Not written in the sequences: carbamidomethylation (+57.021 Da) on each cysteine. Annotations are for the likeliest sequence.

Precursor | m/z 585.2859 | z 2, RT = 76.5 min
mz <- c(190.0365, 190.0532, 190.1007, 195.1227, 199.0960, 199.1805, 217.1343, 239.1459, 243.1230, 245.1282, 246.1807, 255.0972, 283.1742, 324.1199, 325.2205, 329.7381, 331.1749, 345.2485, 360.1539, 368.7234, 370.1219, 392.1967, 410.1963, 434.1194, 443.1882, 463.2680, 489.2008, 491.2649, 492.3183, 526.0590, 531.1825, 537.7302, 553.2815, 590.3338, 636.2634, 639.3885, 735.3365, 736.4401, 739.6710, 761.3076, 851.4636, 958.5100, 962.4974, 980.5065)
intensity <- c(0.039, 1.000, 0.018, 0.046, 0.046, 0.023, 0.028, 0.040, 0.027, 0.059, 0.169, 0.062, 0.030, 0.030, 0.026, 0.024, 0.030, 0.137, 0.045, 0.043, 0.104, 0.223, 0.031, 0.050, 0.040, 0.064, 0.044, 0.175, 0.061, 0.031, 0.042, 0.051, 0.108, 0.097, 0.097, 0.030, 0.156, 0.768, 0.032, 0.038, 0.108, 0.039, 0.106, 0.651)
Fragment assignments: {"b1": 190.0532, "int(PF-CO)": 217.1343, "int(PF)": 245.1282, "y2": 246.1807, "b2-CH4SO": 255.0972, "y3": 345.2485, "int(DPF)": 360.1539, "y6²⁺": 368.7234, "b3-CH4SO": 370.1219, "int(PFF)": 392.1967, "b3": 434.1194, "int(EDPF)": 489.2008, "int(PFFV)": 491.2649, "y4": 492.3183, "b4": 531.1825, "precursor-CH4SO²⁺": 553.2815, "int(PFFVV)": 590.3338, "y5": 639.3885, "y6": 736.4401, "y7": 851.4636, "y8-H2O": 962.4974, "y8": 980.5065}
Assignment: [+42.0106]-M[+15.9949]EDPFFVVK, probability 99%
Molecular formula: C55H80N10O16S | Calculated monoisotopic mass: 1168.5474 Da | Mass error: +8.4 ppm | Bond coverage: 7 of 8 | Source protein: Syntaxin-6 (STX6, O43752) | Taxon: Homo sapiens | Precursor neutral mass: 1168.557 Da | Residues the ladder does not order: V8-K9

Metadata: Sample organism: Homo sapiens. Fragmentation | HCD.